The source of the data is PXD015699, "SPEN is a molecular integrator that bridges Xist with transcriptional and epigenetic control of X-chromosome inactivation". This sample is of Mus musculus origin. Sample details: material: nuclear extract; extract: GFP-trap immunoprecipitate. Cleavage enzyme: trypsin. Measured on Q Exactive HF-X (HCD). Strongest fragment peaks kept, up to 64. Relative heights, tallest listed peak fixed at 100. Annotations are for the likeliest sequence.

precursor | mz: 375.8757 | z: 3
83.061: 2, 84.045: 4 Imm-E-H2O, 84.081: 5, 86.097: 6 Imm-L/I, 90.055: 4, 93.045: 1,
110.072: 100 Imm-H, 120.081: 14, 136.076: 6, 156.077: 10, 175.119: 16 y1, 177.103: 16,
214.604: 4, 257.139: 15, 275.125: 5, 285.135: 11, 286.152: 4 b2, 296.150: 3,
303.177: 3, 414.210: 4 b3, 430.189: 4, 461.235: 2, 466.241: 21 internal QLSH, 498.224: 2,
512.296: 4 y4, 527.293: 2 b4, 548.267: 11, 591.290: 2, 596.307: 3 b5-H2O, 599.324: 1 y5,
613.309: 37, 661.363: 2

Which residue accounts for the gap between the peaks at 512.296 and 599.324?
Measured gap 87.028 versus residue mass 87.032: a match to serine (S).

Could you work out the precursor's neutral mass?
(m/z − 1.00728) × 3 = 1124.605 Da.

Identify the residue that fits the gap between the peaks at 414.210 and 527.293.
A gap of 113.083 fits leucine or isoleucine (L/I), residue mass 113.084.

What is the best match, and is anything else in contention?
ERQLSHSLR
Conf.: 99%

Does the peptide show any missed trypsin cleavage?
Yes; the enzyme missed 1, after R2.